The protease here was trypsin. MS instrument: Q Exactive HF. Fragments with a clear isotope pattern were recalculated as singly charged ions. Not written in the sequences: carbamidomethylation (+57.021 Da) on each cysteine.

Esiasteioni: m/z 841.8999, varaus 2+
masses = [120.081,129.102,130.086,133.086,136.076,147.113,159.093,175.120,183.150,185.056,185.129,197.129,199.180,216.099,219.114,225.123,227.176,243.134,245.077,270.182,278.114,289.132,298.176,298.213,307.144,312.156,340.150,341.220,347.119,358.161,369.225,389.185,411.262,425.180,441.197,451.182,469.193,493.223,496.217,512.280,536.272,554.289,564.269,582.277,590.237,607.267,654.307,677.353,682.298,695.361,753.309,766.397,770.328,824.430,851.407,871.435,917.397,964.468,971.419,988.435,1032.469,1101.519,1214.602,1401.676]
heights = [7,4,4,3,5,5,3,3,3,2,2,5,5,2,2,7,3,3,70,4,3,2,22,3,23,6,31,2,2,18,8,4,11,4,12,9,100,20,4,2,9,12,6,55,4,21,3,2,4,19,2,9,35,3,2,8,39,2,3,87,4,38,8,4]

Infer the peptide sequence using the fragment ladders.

The precursor, m/z 841.8999 with charge state 2+, has neutral mass 1681.785 Da.

Reading from the C-terminal end, the y series starts at water plus a proton (19.018):
y1 147.113: +128.095 = K
y2 307.144: +160.031 = C(+57.02)
y3 493.223: +186.079 = W
y4 607.267: +114.044 = N
y5 770.328: +163.061 = Y
y6 917.397: +147.069 = F
y7 988.435: +71.038 = A
y8 1101.519: +113.084 = L/I
y9 1214.602: +113.083 = L/I
Subtracting the last y ion from MH+: 468.19 = a gap that this step does not resolve

With a proton (1.007) as the starting point, the b ladder from the N-terminus reads:
b? 225.123: +224.116 = a gap that this step does not resolve
b? 340.150: +115.027 = D
b? 469.193: +129.043 = E
b? 582.277: +113.084 = L/I
b? 695.361: +113.084 = L/I
b? 766.397: +71.036 = A

The steps fix [224.116 Da]DELLAFYNWCK, where a mass stands for residues that they leave open. L = Leu or Ile.

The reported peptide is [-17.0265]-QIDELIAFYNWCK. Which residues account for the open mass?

224.116 = [-17.0265]-QI (calculated 224.116)
Peptide mass: 1681.781 Da (calculated).

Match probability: 99%
Annotation: 469.19 -> b4; 988.44 -> y7; 245.08 -> internal-DE; 582.28 -> b5; 917.40 -> y6; 1101.52 -> y8; 770.33 -> y5; 340.15 -> b3; 307.14 -> y2; 607.27 -> y4; 493.22 -> y3; 695.36 -> b6; 358.16 -> internal-IDE; 441.20 -> a4; 451.18 -> b4-H2O; 766.40 -> b7; 1214.60 -> y9; 120.08 -> Imm-F; 225.12 -> b2; 312.16 -> a3; 564.27 -> b5-H2O; 197.13 -> a2; 136.08 -> Imm-Y; 147.11 -> y1; 199.18 -> internal-LI-CO; 425.18 -> internal-FYN; 130.09 -> y1-NH3; 590.24 -> y4-NH3; 129.10 -> y1-H2O; 496.22 -> internal-AFYN; 159.09 -> Imm-W; 278.11 -> internal-YN; 227.18 -> internal-LI; 243.13 -> internal-EL; 298.21 -> internal-LIA; 185.13 -> internal-IA; 347.12 -> internal-WC; 753.31 -> y5-NH3; 219.11 -> internal-AF; 289.13 -> y2-H2O; 677.35 -> b6-H2O